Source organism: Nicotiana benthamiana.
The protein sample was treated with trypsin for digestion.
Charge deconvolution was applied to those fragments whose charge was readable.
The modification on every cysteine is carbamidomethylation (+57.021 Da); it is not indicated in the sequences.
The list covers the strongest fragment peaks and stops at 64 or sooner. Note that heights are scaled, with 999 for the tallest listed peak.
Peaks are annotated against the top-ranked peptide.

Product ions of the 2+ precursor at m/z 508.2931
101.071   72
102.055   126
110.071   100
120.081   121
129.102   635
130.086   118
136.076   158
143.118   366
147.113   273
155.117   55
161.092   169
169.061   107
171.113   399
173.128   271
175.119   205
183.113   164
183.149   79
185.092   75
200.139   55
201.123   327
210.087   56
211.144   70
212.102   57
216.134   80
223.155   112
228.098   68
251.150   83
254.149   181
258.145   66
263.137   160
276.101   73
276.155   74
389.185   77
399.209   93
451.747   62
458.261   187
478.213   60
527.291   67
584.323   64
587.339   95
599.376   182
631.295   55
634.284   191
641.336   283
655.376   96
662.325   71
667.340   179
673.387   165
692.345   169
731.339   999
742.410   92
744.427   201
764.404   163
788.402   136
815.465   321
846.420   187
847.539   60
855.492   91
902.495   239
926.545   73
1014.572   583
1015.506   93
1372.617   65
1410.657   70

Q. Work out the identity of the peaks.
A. y2 = 161.092, y5 = 458.261, y7 = 673.387, y8 = 744.427, y9 = 815.465, y10 = 902.495, y10²⁺ = 451.747, b2 = 201.123, b7 = 655.376, b8 = 742.410, b9 = 855.492, b2-H2O = 183.113, b3-H2O = 254.149, a2 = 173.128

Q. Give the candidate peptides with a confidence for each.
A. LSAASKPSIAA (secure)

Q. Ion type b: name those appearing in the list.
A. b2, b7, b8 and b9.